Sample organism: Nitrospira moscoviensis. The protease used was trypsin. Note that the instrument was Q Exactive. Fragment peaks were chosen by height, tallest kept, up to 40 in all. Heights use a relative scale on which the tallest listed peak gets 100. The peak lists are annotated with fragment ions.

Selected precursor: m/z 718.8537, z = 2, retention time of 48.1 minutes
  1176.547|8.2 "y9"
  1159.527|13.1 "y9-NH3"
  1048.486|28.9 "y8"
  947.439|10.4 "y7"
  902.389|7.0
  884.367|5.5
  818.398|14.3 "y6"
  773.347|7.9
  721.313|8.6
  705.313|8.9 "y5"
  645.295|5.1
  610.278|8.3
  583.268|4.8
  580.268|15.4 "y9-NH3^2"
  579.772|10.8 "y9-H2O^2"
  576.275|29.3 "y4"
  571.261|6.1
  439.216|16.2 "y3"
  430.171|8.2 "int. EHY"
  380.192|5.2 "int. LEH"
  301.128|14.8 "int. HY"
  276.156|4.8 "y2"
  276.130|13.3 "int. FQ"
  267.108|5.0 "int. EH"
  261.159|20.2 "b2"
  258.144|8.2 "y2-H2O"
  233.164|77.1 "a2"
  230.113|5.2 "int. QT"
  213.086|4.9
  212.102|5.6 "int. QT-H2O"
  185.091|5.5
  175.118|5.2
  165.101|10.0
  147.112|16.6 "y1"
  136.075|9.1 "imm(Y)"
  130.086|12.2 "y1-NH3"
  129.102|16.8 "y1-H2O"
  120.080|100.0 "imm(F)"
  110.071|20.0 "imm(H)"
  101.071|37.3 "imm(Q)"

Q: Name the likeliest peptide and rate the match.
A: {"LFQTELEHYEK": "99%"}